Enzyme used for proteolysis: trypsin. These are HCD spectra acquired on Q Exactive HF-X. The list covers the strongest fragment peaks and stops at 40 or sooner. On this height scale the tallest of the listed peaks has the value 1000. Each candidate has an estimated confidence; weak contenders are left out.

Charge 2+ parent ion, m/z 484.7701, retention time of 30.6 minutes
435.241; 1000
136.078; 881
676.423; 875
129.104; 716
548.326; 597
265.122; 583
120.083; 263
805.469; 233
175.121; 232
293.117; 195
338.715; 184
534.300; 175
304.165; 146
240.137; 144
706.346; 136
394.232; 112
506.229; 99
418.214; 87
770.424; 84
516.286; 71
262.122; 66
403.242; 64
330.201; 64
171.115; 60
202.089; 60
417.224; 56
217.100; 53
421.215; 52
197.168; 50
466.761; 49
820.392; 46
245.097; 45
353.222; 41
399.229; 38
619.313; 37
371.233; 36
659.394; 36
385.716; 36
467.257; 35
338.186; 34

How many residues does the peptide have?
7 residues long.

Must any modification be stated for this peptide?
Nope.

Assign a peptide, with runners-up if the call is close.
1) YEKLPYR: 99%

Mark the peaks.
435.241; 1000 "y3"
136.078; 881 "Y immonium"
676.423; 875 "y5"
129.104; 716 "none"
548.326; 597 "y4"
265.122; 583 "a2"
120.083; 263 "none"
805.469; 233 "y6"
175.121; 232 "y1"
293.117; 195 "b2"
338.715; 184 "y5++"
534.300; 175 "b4"
304.165; 146 "none"
240.137; 144 "none"
706.346; 136 "none"
394.232; 112 "y6-H2O++"
506.229; 99 "none"
418.214; 87 "y3-NH3"
770.424; 84 "none"
516.286; 71 "b4-H2O"
262.122; 66 "none"
403.242; 64 "none"
330.201; 64 "y5-NH3++"
171.115; 60 "none"
202.089; 60 "none"
417.224; 56 "none"
217.100; 53 "none"
421.215; 52 "b3"
197.168; 50 "none"
466.761; 49 "none"
820.392; 46 "none"
245.097; 45 "none"
353.222; 41 "internal-EKL-H2O"
399.229; 38 "none"
619.313; 37 "none"
371.233; 36 "internal-EKL"
659.394; 36 "y5-NH3"
385.716; 36 "none"
467.257; 35 "none"
338.186; 34 "y2"
Probable second peptide in the scan: FNSLSDER, 2+, precursor 484.23. Ions: b2 262.12, y2 304.17, y4 506.23, y5 619.31, y6 706.35, y7 820.39